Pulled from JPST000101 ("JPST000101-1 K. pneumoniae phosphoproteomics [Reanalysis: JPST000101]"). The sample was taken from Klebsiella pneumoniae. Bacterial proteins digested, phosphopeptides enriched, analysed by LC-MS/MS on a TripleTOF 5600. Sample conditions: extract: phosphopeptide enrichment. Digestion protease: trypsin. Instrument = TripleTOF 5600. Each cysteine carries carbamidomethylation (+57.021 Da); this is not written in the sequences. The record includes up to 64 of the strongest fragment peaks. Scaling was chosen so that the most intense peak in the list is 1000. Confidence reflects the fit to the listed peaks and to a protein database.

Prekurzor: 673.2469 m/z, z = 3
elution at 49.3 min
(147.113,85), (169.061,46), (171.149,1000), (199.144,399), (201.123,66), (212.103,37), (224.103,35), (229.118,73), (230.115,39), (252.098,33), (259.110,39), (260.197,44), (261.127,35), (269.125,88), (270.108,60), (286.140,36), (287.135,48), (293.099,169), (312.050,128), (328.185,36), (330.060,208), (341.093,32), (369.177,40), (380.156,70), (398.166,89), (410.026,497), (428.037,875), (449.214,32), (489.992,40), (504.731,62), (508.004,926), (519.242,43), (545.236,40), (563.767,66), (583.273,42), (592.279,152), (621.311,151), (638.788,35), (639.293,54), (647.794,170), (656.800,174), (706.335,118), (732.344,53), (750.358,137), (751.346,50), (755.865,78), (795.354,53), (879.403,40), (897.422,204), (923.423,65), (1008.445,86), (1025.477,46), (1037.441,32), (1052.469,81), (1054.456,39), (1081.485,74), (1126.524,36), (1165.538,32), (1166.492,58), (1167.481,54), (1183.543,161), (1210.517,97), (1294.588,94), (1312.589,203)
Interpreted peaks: -
Peptide call: no confident match